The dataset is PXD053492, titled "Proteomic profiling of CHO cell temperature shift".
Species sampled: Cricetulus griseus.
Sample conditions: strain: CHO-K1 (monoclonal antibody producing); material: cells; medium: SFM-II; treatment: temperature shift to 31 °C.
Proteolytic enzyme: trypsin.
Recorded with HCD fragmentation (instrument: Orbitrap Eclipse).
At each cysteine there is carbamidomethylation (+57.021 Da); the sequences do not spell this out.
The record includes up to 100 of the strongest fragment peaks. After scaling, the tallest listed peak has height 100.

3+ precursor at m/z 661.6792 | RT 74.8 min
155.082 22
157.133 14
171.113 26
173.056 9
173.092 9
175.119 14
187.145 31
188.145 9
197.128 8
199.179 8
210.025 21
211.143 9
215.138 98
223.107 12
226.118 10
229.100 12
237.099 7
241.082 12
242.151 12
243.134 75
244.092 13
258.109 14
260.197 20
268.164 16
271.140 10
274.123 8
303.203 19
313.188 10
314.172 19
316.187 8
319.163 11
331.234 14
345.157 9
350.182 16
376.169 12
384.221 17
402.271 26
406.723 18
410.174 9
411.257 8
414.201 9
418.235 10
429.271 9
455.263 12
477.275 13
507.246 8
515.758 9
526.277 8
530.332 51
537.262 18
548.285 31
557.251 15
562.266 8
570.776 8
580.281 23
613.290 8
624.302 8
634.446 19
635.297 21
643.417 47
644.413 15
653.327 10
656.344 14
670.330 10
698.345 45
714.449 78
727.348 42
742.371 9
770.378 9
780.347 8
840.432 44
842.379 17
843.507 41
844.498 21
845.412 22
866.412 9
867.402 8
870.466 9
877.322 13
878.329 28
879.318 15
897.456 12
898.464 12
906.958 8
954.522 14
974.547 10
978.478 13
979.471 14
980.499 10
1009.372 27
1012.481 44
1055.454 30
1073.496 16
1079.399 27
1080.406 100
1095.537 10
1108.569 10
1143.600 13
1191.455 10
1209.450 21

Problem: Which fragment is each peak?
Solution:
171.113,b2
260.197,y2
271.140,int. QAA
313.188,int. AIQ
314.172,int. EAI
331.234,y3
402.271,y4
414.201,int. LGDQ
477.275,y9-H2O++
526.277,int. HQFL
530.332,y5
562.266,b6-H2O
570.776,b11++
580.281,b6
635.297,b12++
643.417,y6
714.449,y7
727.348,b7
840.432,b8
897.456,b9
898.464,b9 iso1
906.958,y17++
954.522,y9-NH3
1012.481,b10
1143.600,y11

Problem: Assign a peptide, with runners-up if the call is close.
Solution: AVGSHQFLGDQEAIQAAIK
Confidence: very high, 99%
Other possibilities: nothing close

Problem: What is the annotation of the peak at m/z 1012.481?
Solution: Assignment for m/z 1012.481: b10, i.e. the first 10 residues (AVGSHQFLGD), charge 1+.

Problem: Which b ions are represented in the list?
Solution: b2, b6, b7, b8, b9, b10, b11 and b12.